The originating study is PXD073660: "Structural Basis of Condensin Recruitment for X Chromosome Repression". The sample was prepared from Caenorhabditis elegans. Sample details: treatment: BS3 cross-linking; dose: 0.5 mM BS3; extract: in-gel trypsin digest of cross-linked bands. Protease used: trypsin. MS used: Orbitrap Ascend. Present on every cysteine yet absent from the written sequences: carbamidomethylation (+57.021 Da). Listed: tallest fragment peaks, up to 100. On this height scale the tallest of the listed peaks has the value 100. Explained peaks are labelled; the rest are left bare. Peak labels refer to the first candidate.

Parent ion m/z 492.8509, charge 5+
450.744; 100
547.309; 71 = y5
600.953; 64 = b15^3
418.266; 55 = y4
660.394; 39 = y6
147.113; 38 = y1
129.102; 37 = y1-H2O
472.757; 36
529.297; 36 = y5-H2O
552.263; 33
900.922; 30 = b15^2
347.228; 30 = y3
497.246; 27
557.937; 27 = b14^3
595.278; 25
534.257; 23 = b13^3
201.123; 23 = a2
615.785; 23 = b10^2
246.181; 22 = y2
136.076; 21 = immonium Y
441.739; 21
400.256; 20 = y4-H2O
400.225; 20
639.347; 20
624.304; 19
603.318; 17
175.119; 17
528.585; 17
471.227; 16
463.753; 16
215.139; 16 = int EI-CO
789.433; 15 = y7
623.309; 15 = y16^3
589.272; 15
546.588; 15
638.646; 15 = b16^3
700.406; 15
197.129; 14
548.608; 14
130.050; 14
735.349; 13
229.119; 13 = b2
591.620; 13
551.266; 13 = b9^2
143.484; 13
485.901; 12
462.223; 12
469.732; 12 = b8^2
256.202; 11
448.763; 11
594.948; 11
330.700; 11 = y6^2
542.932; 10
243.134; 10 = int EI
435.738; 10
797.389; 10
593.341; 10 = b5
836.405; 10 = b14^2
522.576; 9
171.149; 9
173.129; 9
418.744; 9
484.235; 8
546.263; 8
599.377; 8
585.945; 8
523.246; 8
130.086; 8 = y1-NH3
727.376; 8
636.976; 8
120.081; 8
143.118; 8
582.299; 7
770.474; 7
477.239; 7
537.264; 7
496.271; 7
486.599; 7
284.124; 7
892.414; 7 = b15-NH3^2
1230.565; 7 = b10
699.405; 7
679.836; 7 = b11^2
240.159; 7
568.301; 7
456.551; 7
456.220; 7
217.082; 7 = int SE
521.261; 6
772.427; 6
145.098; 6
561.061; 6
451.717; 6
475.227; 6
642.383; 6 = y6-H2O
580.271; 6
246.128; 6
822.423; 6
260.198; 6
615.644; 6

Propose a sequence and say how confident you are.
1. DLKVHSEEYEKNQAEIEATVK [99%]

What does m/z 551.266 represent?
m/z 551.266 = b9^2; the first 9 residues (DLKVHSEEY), charge 2+.

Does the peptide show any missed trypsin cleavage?
No cut occurred after K3 and K11, so the count is 2.

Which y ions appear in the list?
y1, y2, y3, y4, y5, y6, y7 and y16.